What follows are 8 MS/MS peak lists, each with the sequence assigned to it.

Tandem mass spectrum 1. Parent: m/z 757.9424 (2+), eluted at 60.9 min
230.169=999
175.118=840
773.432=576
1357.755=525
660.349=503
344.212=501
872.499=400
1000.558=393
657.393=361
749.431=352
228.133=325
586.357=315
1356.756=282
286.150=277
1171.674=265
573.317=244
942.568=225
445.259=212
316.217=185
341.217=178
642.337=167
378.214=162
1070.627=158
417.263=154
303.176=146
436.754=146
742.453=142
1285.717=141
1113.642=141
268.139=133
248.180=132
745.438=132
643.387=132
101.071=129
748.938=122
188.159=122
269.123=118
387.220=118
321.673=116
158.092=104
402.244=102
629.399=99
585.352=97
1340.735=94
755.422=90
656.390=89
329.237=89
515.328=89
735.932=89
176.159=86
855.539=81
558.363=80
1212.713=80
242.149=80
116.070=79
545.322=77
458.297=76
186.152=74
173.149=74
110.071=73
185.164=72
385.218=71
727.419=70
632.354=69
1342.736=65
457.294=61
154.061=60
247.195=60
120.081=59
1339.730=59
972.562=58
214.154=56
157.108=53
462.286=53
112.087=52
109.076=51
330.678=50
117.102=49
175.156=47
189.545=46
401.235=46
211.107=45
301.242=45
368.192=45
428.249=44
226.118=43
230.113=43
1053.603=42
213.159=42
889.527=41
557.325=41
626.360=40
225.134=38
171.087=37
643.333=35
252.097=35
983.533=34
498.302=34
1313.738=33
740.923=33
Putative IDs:
- [+229.1629]-NTQSIVQLVQR 99%
Neutral mass: 1513.870 Da
Termini: one end was not made by the enzyme
What each peak is: 101.071 is immonium Q, 112.087 is immonium R-NH3, 157.108 is y1-H2O, 158.092 is y1-NH3, 175.118 is y1, 185.164 is int(IV-CO), 213.159 is int(IV), 214.154 is int(QL-CO), 228.133 is int(VQ), 230.113 is int(TQ), 230.169 is tag ion, 242.149 is int(QL), 286.150 is y2-NH3, 303.176 is y2, 316.217 is a1, 341.217 is int(IVQ), 344.212 is b1, 385.218 is y3-NH3, 402.244 is y3, 417.263 is a2, 428.249 is int(QSIV), 445.259 is b2, 498.302 is y4-NH3, 515.328 is y4, 545.322 is a3, 573.317 is b3, 626.360 is y5-NH3, 632.354 is a4, 642.337 is b4-H2O, 643.387 is y5, 660.349 is b4, 742.453 is y6, 745.438 is a5, 748.938 is precursor-H2O^2+, 749.431 is precursor-NH3^2+, 755.422 is b5-H2O, 773.432 is b5, 855.539 is y7, 872.499 is b6, 942.568 is y8, 972.562 is a7, 983.533 is b7-NH3, 1000.558 is b7, 1053.603 is y9-NH3, 1070.627 is y9, 1113.642 is b8, 1171.674 is y10, 1212.713 is b9

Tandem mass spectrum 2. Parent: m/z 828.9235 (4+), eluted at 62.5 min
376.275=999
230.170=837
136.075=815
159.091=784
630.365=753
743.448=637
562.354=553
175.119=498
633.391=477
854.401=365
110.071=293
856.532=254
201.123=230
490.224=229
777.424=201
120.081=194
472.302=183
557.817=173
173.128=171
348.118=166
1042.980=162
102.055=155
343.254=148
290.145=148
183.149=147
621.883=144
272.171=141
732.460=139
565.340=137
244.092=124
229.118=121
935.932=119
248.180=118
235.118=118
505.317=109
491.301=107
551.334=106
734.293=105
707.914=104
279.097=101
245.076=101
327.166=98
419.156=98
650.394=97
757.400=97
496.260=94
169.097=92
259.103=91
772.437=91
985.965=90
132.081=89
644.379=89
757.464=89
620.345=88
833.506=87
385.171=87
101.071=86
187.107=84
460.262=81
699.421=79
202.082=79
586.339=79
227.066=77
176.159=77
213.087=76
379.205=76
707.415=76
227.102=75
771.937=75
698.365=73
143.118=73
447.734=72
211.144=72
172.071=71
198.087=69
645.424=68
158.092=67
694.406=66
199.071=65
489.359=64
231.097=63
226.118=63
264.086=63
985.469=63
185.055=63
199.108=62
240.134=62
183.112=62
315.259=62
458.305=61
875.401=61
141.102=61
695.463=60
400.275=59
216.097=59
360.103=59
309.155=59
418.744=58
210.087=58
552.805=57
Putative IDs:
- [+229.1629]-ITADLLSNGIDVYPQK[+229.1629]EFDEDAEDR at M+1 98%
From protein: Septin-9 (Septin9, Q80UG5)
Neutral mass: 3311.665 Da (M+1 peak)
What each peak is: 101.071 is immonium Q, 102.055 is immonium E, 120.081 is immonium F, 136.075 is immonium Y, 158.092 is y1-NH3, 175.119 is y1, 230.170 is tag ion, 259.103 is int(SNG), 290.145 is y2, 315.259 is a1, 343.254 is b1, 360.103 is int(DED), 490.224 is y4, 630.365 is b4, 734.293 is y6, 743.448 is b5, 854.401 is y12^2+, 856.532 is b6, 935.932 is y13^2+, 985.469 is y14^2+, 985.965 is y14^2+ M+1, 1042.980 is y15^2+

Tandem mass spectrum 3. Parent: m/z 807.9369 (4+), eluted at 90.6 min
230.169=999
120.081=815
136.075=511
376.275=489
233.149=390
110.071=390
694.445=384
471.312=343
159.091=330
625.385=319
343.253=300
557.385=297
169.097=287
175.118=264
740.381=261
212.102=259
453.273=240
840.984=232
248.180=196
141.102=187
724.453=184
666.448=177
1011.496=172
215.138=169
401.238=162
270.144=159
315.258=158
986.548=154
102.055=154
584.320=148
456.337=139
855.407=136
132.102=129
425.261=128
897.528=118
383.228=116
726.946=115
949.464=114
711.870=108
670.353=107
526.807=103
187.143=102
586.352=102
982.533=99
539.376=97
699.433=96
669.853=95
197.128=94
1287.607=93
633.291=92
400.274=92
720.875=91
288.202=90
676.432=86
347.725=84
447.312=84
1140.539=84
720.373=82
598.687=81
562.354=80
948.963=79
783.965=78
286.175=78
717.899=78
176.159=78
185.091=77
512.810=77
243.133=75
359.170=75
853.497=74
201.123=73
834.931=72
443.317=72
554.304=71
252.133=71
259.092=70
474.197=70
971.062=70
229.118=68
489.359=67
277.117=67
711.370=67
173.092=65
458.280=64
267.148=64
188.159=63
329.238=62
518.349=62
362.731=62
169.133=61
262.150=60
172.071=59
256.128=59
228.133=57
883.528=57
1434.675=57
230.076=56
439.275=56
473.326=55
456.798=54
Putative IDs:
- [+229.1629]-IGAPGVEEIK[+229.1629]NNLFFEGVDWEHIR at M+1 99%
From protein: Serine/threonine-protein kinase 38 (Stk38, Q91VJ4)
Neutral mass: 3227.718 Da (M+1 peak)
What each peak is: 102.055 is immonium E, 110.071 is immonium H, 120.081 is immonium F, 159.091 is immonium W, 175.118 is y1, 230.169 is tag ion, 288.202 is y2, 315.258 is a1, 343.253 is b1, 400.274 is b2, 425.261 is y3, 443.317 is a3, 471.312 is b3, 554.304 is y4, 586.352 is int(K[+229.1629]NN), 625.385 is b5, 699.433 is int(IK[+229.1629]NN), 724.453 is b6, 726.946 is b10^2+, 740.381 is y5, 783.965 is b11^2+, 840.984 is b12^2+, 853.497 is b7, 855.407 is y6, 897.528 is b13^2+, 971.062 is b14^2+, 982.533 is b8, 1011.496 is y8, 1140.539 is y9, 1287.607 is y10, 1434.675 is y11

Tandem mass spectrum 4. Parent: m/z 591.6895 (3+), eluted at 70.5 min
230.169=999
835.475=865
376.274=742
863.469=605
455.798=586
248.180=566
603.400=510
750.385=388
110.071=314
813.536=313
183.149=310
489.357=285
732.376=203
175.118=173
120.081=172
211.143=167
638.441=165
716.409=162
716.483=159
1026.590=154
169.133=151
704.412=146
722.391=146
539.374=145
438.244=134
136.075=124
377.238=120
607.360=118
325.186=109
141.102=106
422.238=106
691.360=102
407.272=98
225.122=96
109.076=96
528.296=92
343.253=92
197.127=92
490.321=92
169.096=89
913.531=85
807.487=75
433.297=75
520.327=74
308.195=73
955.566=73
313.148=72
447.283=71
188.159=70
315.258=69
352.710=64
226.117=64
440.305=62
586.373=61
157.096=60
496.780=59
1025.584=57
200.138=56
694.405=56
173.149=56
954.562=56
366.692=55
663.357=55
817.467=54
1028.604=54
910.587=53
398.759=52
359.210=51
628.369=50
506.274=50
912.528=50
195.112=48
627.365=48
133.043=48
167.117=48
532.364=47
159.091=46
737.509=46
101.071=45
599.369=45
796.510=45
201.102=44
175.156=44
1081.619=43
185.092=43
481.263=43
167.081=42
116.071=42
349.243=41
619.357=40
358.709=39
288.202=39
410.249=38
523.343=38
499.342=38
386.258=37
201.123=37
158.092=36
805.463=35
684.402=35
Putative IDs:
- [+229.1629]-PLVVVC[+57.0215]GLPSSGK[+229.1629] at M+2 90%
From protein: Protein KTI12 homolog (Kti12, Q9D1R2)
Neutral mass: 1772.047 Da (M+2 peak)
What each peak is: 133.043 is immonium C(cam), 230.169 is tag ion, 352.710 is y5^2+, 376.274 is y1, 433.297 is y2, 440.305 is b2, 520.327 is y3, 539.374 is b3, 607.360 is y4, 638.441 is b4, 704.412 is y5, 737.509 is b5, 954.562 is b7, 955.566 is b7 M+1

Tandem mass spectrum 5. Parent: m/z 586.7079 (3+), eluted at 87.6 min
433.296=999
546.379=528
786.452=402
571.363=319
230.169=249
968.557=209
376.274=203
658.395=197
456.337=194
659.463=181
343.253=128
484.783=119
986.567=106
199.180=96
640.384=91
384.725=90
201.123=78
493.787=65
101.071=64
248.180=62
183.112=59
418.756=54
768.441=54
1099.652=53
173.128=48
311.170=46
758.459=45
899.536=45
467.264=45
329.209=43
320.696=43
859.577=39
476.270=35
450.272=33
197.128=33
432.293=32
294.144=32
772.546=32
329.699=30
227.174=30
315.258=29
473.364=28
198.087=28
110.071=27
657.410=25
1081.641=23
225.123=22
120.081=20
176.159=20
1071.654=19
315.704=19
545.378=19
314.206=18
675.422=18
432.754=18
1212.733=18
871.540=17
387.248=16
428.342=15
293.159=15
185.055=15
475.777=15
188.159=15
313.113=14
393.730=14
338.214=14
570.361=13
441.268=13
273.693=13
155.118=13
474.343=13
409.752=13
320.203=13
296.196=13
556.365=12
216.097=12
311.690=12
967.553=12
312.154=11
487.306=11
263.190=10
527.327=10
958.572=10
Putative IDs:
- [+229.1629]-LIN[+0.9840]SQISLLIGK[+229.1629] 99%
From protein: Phosphatidylinositol 4,5-bisphosphate 3-kinase catalytic subunit delta isoform (Pik3cd, O35904)
Neutral mass: 1757.102 Da
What each peak is: 101.071 is immonium Q, 173.128 is int(IS-CO), 183.112 is int(IS-H2O), 198.087 is int(SQ-H2O), 199.180 is int(LL-CO), 201.123 is int(IS), 216.097 is int(SQ), 227.174 is int(LL), 230.169 is tag ion, 273.693 is y3^2+, 296.196 is int(ISL-H2O), 314.206 is int(ISL), 315.258 is a1, 343.253 is b1, 376.274 is y1, 428.342 is a2, 433.296 is y2, 456.337 is b2, 546.379 is y3, 571.363 is b3, 640.384 is b4-H2O, 658.395 is b4, 659.463 is y4, 758.459 is a5, 768.441 is b5-H2O, 772.546 is y5, 786.452 is b5, 859.577 is y6, 871.540 is a6, 899.536 is b6, 958.572 is a7, 968.557 is b7-H2O, 986.567 is b7, 1071.654 is a8, 1081.641 is b8-H2O, 1099.652 is b8, 1212.733 is b9

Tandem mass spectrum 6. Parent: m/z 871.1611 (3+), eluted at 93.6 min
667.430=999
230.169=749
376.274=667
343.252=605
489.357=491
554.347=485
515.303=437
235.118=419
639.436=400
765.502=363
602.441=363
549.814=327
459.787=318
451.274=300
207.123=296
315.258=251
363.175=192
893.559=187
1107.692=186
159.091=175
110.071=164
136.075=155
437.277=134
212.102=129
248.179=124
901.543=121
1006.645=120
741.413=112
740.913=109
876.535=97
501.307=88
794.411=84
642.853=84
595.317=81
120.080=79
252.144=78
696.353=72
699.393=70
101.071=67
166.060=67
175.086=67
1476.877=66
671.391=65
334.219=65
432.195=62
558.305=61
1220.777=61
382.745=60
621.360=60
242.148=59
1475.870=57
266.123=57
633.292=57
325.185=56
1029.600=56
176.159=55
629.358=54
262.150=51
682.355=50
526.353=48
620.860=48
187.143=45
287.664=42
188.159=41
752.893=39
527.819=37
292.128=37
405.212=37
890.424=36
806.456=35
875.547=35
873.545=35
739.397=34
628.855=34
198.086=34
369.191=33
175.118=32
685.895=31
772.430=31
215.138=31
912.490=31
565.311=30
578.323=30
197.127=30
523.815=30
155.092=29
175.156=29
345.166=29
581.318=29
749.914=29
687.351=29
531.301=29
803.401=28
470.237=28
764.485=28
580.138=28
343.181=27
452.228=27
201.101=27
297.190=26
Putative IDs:
- [+229.1629]-LPNIPHQC[+57.0215]W[+15.9949]LTLQYLLK[+229.1629] 90%
From protein: Phosphatidylinositol 3-kinase regulatory subunit alpha (Pik3r1, P26450)
Neutral mass: 2610.461 Da
What each peak is: 101.071 is immonium Q, 110.071 is immonium H, 136.075 is immonium Y, 159.091 is immonium W, 187.143 is int(LT-CO), 197.127 is int(LT-H2O), 207.123 is int(PH-CO), 212.102 is int(PN), 215.138 is int(LT), 230.169 is tag ion, 235.118 is int(PH), 242.148 is int(LQ), 266.123 is int(HQ), 292.128 is int(QY), 315.258 is a1, 325.185 is int(PNI), 343.252 is b1, 363.175 is int(PHQ), 376.274 is y1, 405.212 is int(LQY), 451.274 is b6^2+, 489.357 is y2, 515.303 is b7^2+, 526.353 is a3, 554.347 is b3, 595.317 is b8^2+, 602.441 is y3, 639.436 is a4, 667.430 is b4, 687.351 is b9-H2O^2+, 696.353 is b9^2+, 752.893 is b10^2+, 764.485 is b5, 765.502 is y4, 794.411 is b11-H2O^2+, 873.545 is a6, 876.535 is y5-NH3, 893.559 is y5, 901.543 is b6, 1006.645 is y6, 1029.600 is b7, 1107.692 is y7, 1220.777 is y8

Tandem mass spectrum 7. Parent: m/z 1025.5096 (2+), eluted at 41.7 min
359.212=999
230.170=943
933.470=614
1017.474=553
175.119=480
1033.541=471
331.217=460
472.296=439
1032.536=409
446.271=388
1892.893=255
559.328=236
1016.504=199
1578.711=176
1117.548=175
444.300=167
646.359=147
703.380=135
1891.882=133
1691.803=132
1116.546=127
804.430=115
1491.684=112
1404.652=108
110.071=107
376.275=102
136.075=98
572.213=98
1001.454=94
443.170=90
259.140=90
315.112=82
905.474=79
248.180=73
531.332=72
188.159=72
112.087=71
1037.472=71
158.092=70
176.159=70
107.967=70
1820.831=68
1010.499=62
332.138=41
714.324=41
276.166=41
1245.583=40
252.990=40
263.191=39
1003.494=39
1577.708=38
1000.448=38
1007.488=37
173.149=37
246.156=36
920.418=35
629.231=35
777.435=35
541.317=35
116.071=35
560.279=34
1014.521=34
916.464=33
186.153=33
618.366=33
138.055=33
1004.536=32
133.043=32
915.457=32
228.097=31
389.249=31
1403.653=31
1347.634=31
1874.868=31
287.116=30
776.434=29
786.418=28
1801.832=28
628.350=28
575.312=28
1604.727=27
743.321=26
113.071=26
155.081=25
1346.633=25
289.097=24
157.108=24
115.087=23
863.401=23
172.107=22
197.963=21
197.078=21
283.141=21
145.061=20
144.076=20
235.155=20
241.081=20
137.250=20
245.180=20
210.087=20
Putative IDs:
- [+229.1629]-ELSSGTEVPGC[+57.0215]QEGLTR at M+1 99%
From protein: E3 ubiquitin-protein ligase BRE1B (Rnf40, Q3U319)
Neutral mass: 2049.005 Da (M+1 peak)
What each peak is: 112.087 is immonium R-NH3, 133.043 is immonium C(cam), 145.061 is int(SG), 155.081 is int(PG), 157.108 is y1-H2O, 158.092 is y1-NH3, 175.119 is y1, 230.170 is tag ion, 259.140 is y2-NH3, 276.166 is y2, 289.097 is int(C[+57.0215]Q), 315.112 is int(PGC[+57.0215]), 331.217 is a1, 359.212 is b1, 389.249 is y3, 443.170 is int(PGC[+57.0215]Q), 444.300 is a2, 446.271 is y4, 472.296 is b2, 531.332 is a3, 541.317 is b3-H2O, 559.328 is b3, 572.213 is int(PGC[+57.0215]QE), 575.312 is y5, 618.366 is a4, 628.350 is b4-H2O, 629.231 is int(PGC[+57.0215]QEG), 646.359 is b4, 703.380 is b5, 776.434 is a6, 777.435 is a6 M+1, 786.418 is b6-H2O, 804.430 is b6, 863.401 is y7, 905.474 is a7, 915.457 is b7-H2O, 916.464 is b7-H2O M+1, 920.418 is y8, 933.470 is b7, 1000.448 is y9-NH3, 1001.454 is y9-NH3 M+1, 1004.536 is a8, 1014.521 is b8-H2O, 1017.474 is y9, 1032.536 is b8, 1033.541 is b8 M+1, 1116.546 is y10, 1117.548 is y10 M+1, 1245.583 is y11, 1346.633 is b11, 1347.634 is b11 M+1, 1403.653 is y13, 1404.652 is y13 M+1, 1577.708 is y15, 1578.711 is y15 M+1

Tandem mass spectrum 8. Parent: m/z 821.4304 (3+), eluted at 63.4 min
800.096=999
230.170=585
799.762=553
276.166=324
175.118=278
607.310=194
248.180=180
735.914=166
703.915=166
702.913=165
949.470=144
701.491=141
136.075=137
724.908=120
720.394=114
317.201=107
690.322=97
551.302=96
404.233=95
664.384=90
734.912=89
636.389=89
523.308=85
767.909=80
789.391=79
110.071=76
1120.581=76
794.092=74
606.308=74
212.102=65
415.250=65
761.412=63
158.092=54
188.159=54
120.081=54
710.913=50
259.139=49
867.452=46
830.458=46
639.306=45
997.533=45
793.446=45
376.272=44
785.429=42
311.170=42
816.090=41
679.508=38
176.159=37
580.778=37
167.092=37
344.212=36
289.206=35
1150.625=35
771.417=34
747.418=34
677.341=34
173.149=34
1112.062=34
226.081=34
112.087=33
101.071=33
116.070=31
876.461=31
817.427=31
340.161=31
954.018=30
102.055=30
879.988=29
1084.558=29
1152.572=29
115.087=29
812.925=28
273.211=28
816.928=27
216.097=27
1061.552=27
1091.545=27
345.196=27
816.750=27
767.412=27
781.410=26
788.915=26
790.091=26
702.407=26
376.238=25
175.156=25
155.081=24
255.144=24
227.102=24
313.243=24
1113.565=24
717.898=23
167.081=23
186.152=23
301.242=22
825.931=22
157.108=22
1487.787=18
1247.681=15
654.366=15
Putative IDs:
- [+229.1629]-SSFIM[+15.9949]ESQK[+229.1629]PNVFSETR at M+1 99%
From protein: Chromosome alignment-maintaining phosphoprotein 1 (Champ1, Q8K327)
Neutral mass: 2461.269 Da (M+1 peak)
What each peak is: 101.071 is immonium Q, 102.055 is immonium E, 112.087 is immonium R-NH3, 120.081 is immonium F, 157.108 is y1-H2O, 158.092 is y1-NH3, 175.118 is y1, 230.170 is tag ion, 259.139 is y2-NH3, 276.166 is y2, 289.206 is a1, 311.170 is int(PNV), 317.201 is b1, 376.238 is a2, 404.233 is b2, 523.308 is a3, 551.302 is b3, 636.389 is a4, 639.306 is y5, 664.384 is b4, 717.898 is y10^2+, 747.418 is b5-CH4SO, 761.412 is y11^2+, 799.762 is precursor-CH4SO^3+, 800.096 is precursor-CH4SO^3+ M+1, 816.928 is y12-H2O^2+, 817.427 is y12-NH3^2+, 825.931 is y12^2+, 876.461 is b6-CH4SO, 949.470 is y8, 1084.558 is b15-H2O^2+

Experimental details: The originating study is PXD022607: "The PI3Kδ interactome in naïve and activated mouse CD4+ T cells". The sample is from Mus musculus. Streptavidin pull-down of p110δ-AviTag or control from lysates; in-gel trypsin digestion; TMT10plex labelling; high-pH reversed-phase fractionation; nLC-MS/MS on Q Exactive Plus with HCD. Sample conditions: material: CD4+ T cell blasts; extract: streptavidin affinity purification; mixed: p110δ-AviTag vs control pull-down, unstimulated vs TCR-stimulated. Digestion of the proteins employed trypsin. How were the spectra acquired? On Q Exactive Plus, using HCD.